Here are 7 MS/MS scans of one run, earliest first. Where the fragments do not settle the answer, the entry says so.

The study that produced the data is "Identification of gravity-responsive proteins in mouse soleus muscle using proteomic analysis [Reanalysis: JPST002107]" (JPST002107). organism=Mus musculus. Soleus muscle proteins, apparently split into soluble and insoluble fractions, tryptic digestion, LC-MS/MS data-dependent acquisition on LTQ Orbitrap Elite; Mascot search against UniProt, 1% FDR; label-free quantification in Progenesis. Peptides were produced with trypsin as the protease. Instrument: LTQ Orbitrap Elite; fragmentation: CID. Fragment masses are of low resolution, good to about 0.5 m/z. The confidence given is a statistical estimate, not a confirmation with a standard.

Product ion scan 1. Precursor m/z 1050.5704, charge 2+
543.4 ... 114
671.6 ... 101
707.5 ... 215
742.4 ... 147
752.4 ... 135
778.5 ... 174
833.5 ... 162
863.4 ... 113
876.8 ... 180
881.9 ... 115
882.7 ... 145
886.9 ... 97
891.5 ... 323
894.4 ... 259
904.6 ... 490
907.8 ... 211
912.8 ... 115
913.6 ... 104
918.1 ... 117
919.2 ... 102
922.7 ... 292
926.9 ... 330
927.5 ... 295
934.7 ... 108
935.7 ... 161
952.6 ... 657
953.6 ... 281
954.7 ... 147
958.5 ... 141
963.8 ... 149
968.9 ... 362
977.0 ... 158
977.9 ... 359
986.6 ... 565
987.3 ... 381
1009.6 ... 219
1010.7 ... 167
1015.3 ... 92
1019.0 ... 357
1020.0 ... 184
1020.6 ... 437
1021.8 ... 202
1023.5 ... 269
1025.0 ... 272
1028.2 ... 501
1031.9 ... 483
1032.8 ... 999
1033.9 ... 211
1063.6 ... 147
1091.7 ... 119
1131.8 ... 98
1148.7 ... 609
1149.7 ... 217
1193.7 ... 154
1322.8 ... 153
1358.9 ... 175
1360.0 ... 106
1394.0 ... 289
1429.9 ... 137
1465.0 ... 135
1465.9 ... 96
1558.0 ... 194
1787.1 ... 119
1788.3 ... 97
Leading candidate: KKGQH[+57.0215]AAEIQPLAQSHATK
Estimated confidence: 40%
Competing matches: KK[+57.0215]GQHAAEIQPLAQSHATK (30%)
Positional isomers that this scan does not fully resolve.
Fragment assignments under the best match:
543.4 ... 114 "y(5)"
671.6 ... 101 "n/a"
707.5 ... 215 "b(6)"
742.4 ... 147 "y(7)"
752.4 ... 135 "n/a"
778.5 ... 174 "b(7)"
833.5 ... 162 "n/a"
863.4 ... 113 "n/a"
876.8 ... 180 "n/a"
881.9 ... 115 "n/a"
882.7 ... 145 "n/a"
886.9 ... 97 "n/a"
891.5 ... 323 "b(16)²⁺"
894.4 ... 259 "n/a"
904.6 ... 490 "n/a"
907.8 ... 211 "n/a"
912.8 ... 115 "n/a"
913.6 ... 104 "n/a"
918.1 ... 117 "n/a"
919.2 ... 102 "n/a"
922.7 ... 292 "y(17)²⁺"
926.9 ... 330 "n/a"
927.5 ... 295 "n/a"
934.7 ... 108 "n/a"
935.7 ... 161 "n/a"
952.6 ... 657 "y(9)"
953.6 ... 281 "y(9)+i"
954.7 ... 147 "n/a"
958.5 ... 141 "n/a"
963.8 ... 149 "n/a"
968.9 ... 362 "n/a"
977.0 ... 158 "n/a"
977.9 ... 359 "n/a"
986.6 ... 565 "y(18)²⁺"
987.3 ... 381 "n/a"
1009.6 ... 219 "n/a"
1010.7 ... 167 "n/a"
1015.3 ... 92 "n/a"
1019.0 ... 357 "n/a"
1020.0 ... 184 "n/a"
1020.6 ... 437 "b(9)"
1021.8 ... 202 "n/a"
1023.5 ... 269 "n/a"
1025.0 ... 272 "n/a"
1028.2 ... 501 "n/a"
1031.9 ... 483 "n/a"
1032.8 ... 999 "n/a"
1033.9 ... 211 "n/a"
1063.6 ... 147 "y(10)-NH3"
1091.7 ... 119 "n/a"
1131.8 ... 98 "n/a"
1148.7 ... 609 "b(10)"
1149.7 ... 217 "b(10)+i"
1193.7 ... 154 "y(11)"
1322.8 ... 153 "y(12)"
1358.9 ... 175 "b(12)"
1360.0 ... 106 "b(12)+i"
1394.0 ... 289 "n/a"
1429.9 ... 137 "b(13)"
1465.0 ... 135 "n/a"
1465.9 ... 96 "n/a"
1558.0 ... 194 "b(14)"
1787.1 ... 119 "y(16)"
1788.3 ... 97 "y(16)+i"

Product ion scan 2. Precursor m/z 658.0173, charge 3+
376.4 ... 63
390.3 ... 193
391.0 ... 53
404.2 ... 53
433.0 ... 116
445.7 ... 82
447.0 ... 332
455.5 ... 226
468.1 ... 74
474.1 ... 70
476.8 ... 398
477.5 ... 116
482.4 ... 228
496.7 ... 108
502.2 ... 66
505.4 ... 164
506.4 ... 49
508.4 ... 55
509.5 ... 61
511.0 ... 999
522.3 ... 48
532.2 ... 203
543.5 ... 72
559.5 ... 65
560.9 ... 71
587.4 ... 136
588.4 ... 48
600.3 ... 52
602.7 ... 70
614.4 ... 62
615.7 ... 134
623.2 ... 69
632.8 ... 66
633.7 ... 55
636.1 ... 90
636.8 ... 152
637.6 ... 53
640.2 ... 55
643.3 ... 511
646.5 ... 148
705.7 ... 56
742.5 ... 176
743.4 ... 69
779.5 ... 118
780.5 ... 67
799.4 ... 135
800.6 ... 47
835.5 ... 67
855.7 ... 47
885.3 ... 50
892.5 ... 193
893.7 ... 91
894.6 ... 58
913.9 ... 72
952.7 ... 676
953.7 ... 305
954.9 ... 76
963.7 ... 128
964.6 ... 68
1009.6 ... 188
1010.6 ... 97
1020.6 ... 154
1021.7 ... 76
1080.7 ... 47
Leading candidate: [+57.0215]-KGQHAAEIQPLAQSHATK
Estimated confidence: 30%
Competing matches: K[+57.0215]GQHAAEIQPLAQSHATK (20%); KGQH[+57.0215]AAEIQPLAQSHATK (10%); KGQHAAE[+57.0215]IQPLAQSHATK (10%)
Positional isomers that this scan does not fully resolve.
Fragment assignments under the best match:
376.4 ... 63 "n/a"
390.3 ... 193 "b(7)²⁺"
391.0 ... 53 "n/a"
404.2 ... 53 "n/a"
433.0 ... 116 "n/a"
445.7 ... 82 "n/a"
447.0 ... 332 "b(8)²⁺"
455.5 ... 226 "n/a"
468.1 ... 74 "n/a"
474.1 ... 70 "n/a"
476.8 ... 398 "y(9)²⁺"
477.5 ... 116 "n/a"
482.4 ... 228 "n/a"
496.7 ... 108 "n/a"
502.2 ... 66 "n/a"
505.4 ... 164 "n/a"
506.4 ... 49 "n/a"
508.4 ... 55 "b(4)"
509.5 ... 61 "n/a"
511.0 ... 999 "b(9)²⁺"
522.3 ... 48 "n/a"
532.2 ... 203 "n/a"
543.5 ... 72 "y(5)"
559.5 ... 65 "b(10)²⁺"
560.9 ... 71 "n/a"
587.4 ... 136 "n/a"
588.4 ... 48 "n/a"
600.3 ... 52 "n/a"
602.7 ... 70 "n/a"
614.4 ... 62 "n/a"
615.7 ... 134 "b(11)²⁺"
623.2 ... 69 "n/a"
632.8 ... 66 "n/a"
633.7 ... 55 "n/a"
636.1 ... 90 "n/a"
636.8 ... 152 "n/a"
637.6 ... 53 "n/a"
640.2 ... 55 "n/a"
643.3 ... 511 "n/a"
646.5 ... 148 "n/a"
705.7 ... 56 "n/a"
742.5 ... 176 "y(7)"
743.4 ... 69 "y(7)+i"
779.5 ... 118 "b(7)"
780.5 ... 67 "b(7)+i"
799.4 ... 135 "n/a"
800.6 ... 47 "n/a"
835.5 ... 67 "n/a"
855.7 ... 47 "n/a"
885.3 ... 50 "n/a"
892.5 ... 193 "b(8)"
893.7 ... 91 "b(8)+i"
894.6 ... 58 "n/a"
913.9 ... 72 "n/a"
952.7 ... 676 "y(9)"
953.7 ... 305 "y(9)+i"
954.9 ... 76 "n/a"
963.7 ... 128 "n/a"
964.6 ... 68 "n/a"
1009.6 ... 188 "n/a"
1010.6 ... 97 "n/a"
1020.6 ... 154 "b(9)"
1021.7 ... 76 "b(9)+i"
1080.7 ... 47 "y(10)"

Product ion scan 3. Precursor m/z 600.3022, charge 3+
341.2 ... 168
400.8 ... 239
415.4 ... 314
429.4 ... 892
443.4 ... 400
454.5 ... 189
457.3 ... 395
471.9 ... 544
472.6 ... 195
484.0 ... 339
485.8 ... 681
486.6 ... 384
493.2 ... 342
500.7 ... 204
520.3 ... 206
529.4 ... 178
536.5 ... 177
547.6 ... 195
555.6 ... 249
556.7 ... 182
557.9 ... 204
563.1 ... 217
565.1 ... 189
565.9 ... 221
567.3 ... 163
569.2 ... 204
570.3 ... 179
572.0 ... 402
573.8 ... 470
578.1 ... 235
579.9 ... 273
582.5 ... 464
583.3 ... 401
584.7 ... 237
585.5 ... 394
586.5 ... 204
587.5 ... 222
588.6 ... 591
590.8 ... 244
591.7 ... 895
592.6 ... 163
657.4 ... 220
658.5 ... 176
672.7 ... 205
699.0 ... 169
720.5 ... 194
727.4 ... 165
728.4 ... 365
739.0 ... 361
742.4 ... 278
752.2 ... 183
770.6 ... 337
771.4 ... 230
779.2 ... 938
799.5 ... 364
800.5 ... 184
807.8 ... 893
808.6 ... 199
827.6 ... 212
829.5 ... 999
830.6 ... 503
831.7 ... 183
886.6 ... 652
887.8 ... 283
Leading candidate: unassigned

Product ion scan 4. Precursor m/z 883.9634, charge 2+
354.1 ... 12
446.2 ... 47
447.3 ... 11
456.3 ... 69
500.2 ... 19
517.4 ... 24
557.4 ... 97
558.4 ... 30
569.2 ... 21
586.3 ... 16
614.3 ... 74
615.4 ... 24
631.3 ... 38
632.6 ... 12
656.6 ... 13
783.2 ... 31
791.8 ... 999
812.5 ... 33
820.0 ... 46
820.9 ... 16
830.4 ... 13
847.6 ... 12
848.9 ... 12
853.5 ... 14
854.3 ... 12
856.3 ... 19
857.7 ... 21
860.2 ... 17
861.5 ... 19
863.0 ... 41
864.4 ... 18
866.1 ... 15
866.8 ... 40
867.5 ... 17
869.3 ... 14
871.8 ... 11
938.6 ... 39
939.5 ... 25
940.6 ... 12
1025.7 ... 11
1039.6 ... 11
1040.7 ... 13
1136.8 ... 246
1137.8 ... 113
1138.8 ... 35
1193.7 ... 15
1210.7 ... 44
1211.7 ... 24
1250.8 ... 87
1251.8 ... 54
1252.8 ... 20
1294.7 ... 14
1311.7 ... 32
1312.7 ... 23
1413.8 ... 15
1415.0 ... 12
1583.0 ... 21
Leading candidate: [+57.0215]-GAPAYNPTGPQVTPLAR
Estimated confidence: 60%
Fragment assignments:
354.1 ... 12 "n/a"
446.2 ... 47 "n/a"
447.3 ... 11 "n/a"
456.3 ... 69 "y(4)"
500.2 ... 19 "n/a"
517.4 ... 24 "b(5)"
557.4 ... 97 "y(5)"
558.4 ... 30 "y(5)+i"
569.2 ... 21 "y(11)²⁺"
586.3 ... 16 "n/a"
614.3 ... 74 "b(6)-NH3"
615.4 ... 24 "b(6)-NH3+i"
631.3 ... 38 "b(6)"
632.6 ... 12 "n/a"
656.6 ... 13 "n/a"
783.2 ... 31 "n/a"
791.8 ... 999 "y(15)²⁺"
812.5 ... 33 "b(8)-NH3"
820.0 ... 46 "n/a"
820.9 ... 16 "n/a"
830.4 ... 13 "n/a"
847.6 ... 12 "n/a"
848.9 ... 12 "n/a"
853.5 ... 14 "n/a"
854.3 ... 12 "n/a"
856.3 ... 19 "n/a"
857.7 ... 21 "n/a"
860.2 ... 17 "n/a"
861.5 ... 19 "n/a"
863.0 ... 41 "n/a"
864.4 ... 18 "n/a"
866.1 ... 15 "n/a"
866.8 ... 40 "n/a"
867.5 ... 17 "n/a"
869.3 ... 14 "n/a"
871.8 ... 11 "n/a"
938.6 ... 39 "y(9)"
939.5 ... 25 "y(9)+i"
940.6 ... 12 "n/a"
1025.7 ... 11 "n/a"
1039.6 ... 11 "n/a"
1040.7 ... 13 "n/a"
1136.8 ... 246 "y(11)"
1137.8 ... 113 "y(11)+i"
1138.8 ... 35 "n/a"
1193.7 ... 15 "n/a"
1210.7 ... 44 "b(12)"
1211.7 ... 24 "b(12)+i"
1250.8 ... 87 "y(12)"
1251.8 ... 54 "y(12)+i"
1252.8 ... 20 "n/a"
1294.7 ... 14 "n/a"
1311.7 ... 32 "b(13)"
1312.7 ... 23 "b(13)+i"
1413.8 ... 15 "n/a"
1415.0 ... 12 "n/a"
1583.0 ... 21 "n/a"

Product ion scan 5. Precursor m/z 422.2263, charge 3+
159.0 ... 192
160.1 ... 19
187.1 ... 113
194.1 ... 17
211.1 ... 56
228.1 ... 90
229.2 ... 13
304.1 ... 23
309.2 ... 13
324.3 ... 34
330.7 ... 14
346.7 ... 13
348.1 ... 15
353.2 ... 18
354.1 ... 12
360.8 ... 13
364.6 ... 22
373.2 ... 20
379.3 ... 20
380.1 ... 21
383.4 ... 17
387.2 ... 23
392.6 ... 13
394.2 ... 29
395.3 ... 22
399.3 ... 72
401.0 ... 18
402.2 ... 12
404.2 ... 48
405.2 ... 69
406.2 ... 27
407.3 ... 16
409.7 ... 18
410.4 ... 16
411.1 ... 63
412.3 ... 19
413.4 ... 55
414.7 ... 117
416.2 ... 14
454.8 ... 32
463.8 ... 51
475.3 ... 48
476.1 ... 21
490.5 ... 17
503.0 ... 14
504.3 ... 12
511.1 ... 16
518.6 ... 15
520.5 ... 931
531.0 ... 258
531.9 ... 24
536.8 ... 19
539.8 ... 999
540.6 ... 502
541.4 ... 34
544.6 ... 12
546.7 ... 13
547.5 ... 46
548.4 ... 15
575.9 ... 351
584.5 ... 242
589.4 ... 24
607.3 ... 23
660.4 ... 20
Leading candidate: SVEMLK[+57.0215]EMIK
Estimated confidence: 50%
Competing matches: SVEM[+57.0215]LKEMIK (15%)
Positional isomers that this scan does not fully resolve.
Fragment assignments under the best match:
159.0 ... 192 "a(2)"
160.1 ... 19 "n/a"
187.1 ... 113 "b(2)"
194.1 ... 17 "n/a"
211.1 ... 56 "n/a"
228.1 ... 90 "n/a"
229.2 ... 13 "n/a"
304.1 ... 23 "n/a"
309.2 ... 13 "n/a"
324.3 ... 34 "n/a"
330.7 ... 14 "n/a"
346.7 ... 13 "n/a"
348.1 ... 15 "n/a"
353.2 ... 18 "n/a"
354.1 ... 12 "n/a"
360.8 ... 13 "n/a"
364.6 ... 22 "n/a"
373.2 ... 20 "n/a"
379.3 ... 20 "n/a"
380.1 ... 21 "n/a"
383.4 ... 17 "n/a"
387.2 ... 23 "n/a"
392.6 ... 13 "n/a"
394.2 ... 29 "n/a"
395.3 ... 22 "n/a"
399.3 ... 72 "n/a"
401.0 ... 18 "n/a"
402.2 ... 12 "n/a"
404.2 ... 48 "n/a"
405.2 ... 69 "n/a"
406.2 ... 27 "n/a"
407.3 ... 16 "n/a"
409.7 ... 18 "n/a"
410.4 ... 16 "n/a"
411.1 ... 63 "n/a"
412.3 ... 19 "n/a"
413.4 ... 55 "n/a"
414.7 ... 117 "n/a"
416.2 ... 14 "n/a"
454.8 ... 32 "n/a"
463.8 ... 51 "n/a"
475.3 ... 48 "y(7)²⁺"
476.1 ... 21 "n/a"
490.5 ... 17 "n/a"
503.0 ... 14 "n/a"
504.3 ... 12 "n/a"
511.1 ... 16 "n/a"
518.6 ... 15 "n/a"
520.5 ... 931 "y(4)"
531.0 ... 258 "y(8)-H2O²⁺"
531.9 ... 24 "n/a"
536.8 ... 19 "n/a"
539.8 ... 999 "y(8)²⁺"
540.6 ... 502 "n/a"
541.4 ... 34 "n/a"
544.6 ... 12 "n/a"
546.7 ... 13 "n/a"
547.5 ... 46 "n/a"
548.4 ... 15 "n/a"
575.9 ... 351 "n/a"
584.5 ... 242 "n/a"
589.4 ... 24 "y(9)²⁺"
607.3 ... 23 "n/a"
660.4 ... 20 "n/a"

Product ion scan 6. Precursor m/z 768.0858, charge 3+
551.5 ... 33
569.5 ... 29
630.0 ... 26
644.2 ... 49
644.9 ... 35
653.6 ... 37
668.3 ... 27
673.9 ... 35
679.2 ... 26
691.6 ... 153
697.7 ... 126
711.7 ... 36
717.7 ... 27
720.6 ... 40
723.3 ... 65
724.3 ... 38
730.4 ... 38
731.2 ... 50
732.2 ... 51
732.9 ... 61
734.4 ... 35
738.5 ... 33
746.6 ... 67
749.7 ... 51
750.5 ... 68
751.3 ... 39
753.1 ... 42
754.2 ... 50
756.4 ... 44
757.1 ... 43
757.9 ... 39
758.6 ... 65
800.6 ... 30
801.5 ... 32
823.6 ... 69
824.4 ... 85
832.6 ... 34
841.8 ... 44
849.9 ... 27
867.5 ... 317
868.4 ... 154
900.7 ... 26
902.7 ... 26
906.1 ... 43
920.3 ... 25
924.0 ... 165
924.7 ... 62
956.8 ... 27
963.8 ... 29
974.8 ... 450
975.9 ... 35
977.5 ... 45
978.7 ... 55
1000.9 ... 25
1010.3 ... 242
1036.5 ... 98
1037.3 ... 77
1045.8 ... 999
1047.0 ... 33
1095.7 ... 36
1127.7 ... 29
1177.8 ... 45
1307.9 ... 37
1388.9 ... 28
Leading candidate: no reliable match

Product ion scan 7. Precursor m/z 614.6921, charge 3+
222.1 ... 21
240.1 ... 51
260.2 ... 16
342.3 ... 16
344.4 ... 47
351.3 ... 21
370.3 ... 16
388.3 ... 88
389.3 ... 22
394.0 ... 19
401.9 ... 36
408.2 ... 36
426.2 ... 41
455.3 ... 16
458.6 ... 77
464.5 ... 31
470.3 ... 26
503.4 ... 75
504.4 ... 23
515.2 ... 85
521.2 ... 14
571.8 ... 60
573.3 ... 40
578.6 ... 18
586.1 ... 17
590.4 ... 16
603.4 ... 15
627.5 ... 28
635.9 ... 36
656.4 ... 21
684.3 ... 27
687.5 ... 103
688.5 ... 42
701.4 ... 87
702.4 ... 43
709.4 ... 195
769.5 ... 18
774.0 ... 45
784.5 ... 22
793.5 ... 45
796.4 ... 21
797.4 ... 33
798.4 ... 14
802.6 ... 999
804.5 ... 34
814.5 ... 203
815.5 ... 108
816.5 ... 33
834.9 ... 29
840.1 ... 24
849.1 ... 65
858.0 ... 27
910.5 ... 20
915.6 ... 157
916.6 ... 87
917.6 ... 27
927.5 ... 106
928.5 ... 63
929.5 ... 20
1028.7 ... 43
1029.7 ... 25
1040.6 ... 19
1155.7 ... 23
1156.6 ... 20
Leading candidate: [+57.0215]-ISRGTIEILSDVQLIK
Estimated confidence: 30%
Fragment assignments:
222.1 ... 21 "n/a"
240.1 ... 51 "b(2)-H2O"
260.2 ... 16 "n/a"
342.3 ... 16 "n/a"
344.4 ... 47 "n/a"
351.3 ... 21 "n/a"
370.3 ... 16 "n/a"
388.3 ... 88 "n/a"
389.3 ... 22 "n/a"
394.0 ... 19 "n/a"
401.9 ... 36 "y(7)²⁺"
408.2 ... 36 "n/a"
426.2 ... 41 "n/a"
455.3 ... 16 "n/a"
458.6 ... 77 "y(8)²⁺"
464.5 ... 31 "b(8)²⁺"
470.3 ... 26 "n/a"
503.4 ... 75 "n/a"
504.4 ... 23 "n/a"
515.2 ... 85 "y(9)²⁺"
521.2 ... 14 "n/a"
571.8 ... 60 "n/a"
573.3 ... 40 "n/a"
578.6 ... 18 "n/a"
586.1 ... 17 "n/a"
590.4 ... 16 "n/a"
603.4 ... 15 "n/a"
627.5 ... 28 "n/a"
635.9 ... 36 "y(11)²⁺"
656.4 ... 21 "n/a"
684.3 ... 27 "n/a"
687.5 ... 103 "n/a"
688.5 ... 42 "n/a"
701.4 ... 87 "n/a"
702.4 ... 43 "n/a"
709.4 ... 195 "n/a"
769.5 ... 18 "n/a"
774.0 ... 45 "n/a"
784.5 ... 22 "n/a"
793.5 ... 45 "n/a"
796.4 ... 21 "b(7)-H2O"
797.4 ... 33 "b(7)-NH3"
798.4 ... 14 "b(7)-NH3+i"
802.6 ... 999 "y(7)"
804.5 ... 34 "n/a"
814.5 ... 203 "b(7)"
815.5 ... 108 "b(7)+i"
816.5 ... 33 "n/a"
834.9 ... 29 "n/a"
840.1 ... 24 "n/a"
849.1 ... 65 "n/a"
858.0 ... 27 "n/a"
910.5 ... 20 "n/a"
915.6 ... 157 "y(8)"
916.6 ... 87 "y(8)+i"
917.6 ... 27 "n/a"
927.5 ... 106 "b(8)"
928.5 ... 63 "b(8)+i"
929.5 ... 20 "n/a"
1028.7 ... 43 "y(9)"
1029.7 ... 25 "y(9)+i"
1040.6 ... 19 "n/a"
1155.7 ... 23 "n/a"
1156.6 ... 20 "n/a"